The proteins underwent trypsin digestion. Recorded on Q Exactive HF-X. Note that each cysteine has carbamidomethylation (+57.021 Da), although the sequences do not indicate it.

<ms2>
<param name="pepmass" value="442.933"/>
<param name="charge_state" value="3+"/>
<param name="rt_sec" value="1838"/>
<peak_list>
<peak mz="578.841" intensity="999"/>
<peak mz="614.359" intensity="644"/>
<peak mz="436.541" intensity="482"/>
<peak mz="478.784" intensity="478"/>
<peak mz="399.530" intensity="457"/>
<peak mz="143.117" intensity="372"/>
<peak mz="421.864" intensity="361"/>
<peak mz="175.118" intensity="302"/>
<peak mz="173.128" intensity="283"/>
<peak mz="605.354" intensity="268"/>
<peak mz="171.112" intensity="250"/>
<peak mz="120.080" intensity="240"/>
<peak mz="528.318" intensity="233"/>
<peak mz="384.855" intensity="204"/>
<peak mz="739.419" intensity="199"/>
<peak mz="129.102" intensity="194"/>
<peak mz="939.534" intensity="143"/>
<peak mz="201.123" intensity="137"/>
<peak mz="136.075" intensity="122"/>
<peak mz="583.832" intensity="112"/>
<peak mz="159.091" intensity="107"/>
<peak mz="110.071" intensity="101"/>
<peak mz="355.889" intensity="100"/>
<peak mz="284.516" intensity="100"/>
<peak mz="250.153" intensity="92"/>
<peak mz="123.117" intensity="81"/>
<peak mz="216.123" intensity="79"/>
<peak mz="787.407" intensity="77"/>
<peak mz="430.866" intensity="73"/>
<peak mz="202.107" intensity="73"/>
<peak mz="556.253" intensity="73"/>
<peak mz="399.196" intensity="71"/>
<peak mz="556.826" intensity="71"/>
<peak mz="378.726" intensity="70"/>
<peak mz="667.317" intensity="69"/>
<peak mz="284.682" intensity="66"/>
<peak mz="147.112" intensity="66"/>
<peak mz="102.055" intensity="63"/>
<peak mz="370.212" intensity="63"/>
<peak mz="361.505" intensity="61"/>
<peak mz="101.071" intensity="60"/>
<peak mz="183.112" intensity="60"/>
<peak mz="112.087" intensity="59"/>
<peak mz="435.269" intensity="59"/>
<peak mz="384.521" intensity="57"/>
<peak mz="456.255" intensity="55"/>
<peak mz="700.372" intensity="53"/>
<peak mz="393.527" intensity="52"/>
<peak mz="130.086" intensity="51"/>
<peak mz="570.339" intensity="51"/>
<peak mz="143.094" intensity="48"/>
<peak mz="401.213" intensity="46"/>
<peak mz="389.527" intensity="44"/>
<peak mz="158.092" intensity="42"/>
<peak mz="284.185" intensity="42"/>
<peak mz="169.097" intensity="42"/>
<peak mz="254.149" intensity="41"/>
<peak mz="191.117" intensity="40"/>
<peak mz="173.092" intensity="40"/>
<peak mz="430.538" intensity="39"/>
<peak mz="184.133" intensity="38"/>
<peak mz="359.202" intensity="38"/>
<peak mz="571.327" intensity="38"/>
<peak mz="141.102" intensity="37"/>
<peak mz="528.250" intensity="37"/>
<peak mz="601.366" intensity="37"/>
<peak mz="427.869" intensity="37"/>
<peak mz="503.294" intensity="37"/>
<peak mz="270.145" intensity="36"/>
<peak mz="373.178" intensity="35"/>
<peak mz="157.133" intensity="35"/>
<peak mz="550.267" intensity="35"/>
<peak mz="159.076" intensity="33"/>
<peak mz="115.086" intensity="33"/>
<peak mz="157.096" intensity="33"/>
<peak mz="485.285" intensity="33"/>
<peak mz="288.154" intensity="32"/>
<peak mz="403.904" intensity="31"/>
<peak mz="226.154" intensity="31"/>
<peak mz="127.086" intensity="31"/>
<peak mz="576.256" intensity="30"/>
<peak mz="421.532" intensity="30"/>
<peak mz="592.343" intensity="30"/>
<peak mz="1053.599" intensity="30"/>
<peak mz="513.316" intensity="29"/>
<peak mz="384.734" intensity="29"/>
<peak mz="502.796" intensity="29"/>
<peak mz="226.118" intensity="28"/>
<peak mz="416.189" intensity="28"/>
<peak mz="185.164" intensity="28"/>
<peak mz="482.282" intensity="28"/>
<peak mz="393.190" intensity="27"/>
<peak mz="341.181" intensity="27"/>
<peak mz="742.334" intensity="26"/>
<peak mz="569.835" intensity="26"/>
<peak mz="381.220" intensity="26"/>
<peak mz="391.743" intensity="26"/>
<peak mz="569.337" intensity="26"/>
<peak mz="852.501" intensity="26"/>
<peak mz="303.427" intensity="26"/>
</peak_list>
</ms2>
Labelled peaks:
175.118  y1
250.153  y4(2+)
378.726  y7(2+)
435.269  y8(2+)
513.316  y9(2+)
201.123  b2
478.784  b9(2+)
528.318  b10(2+)
158.092  y1-NH3
482.282  y4-NH3
739.419  y7-NH3
370.212  y7-NH3(2+)
852.501  y8-NH3
183.112  b2-H2O
939.534  b9-NH3
173.128  a2
101.071  imm Q
112.087  imm R-NH3
Matches:
  TVTRLAVSQVPR 0.75
  VALSSIQPRLDK 0.10
  other 0.15
Observed mass: 1325.777 Da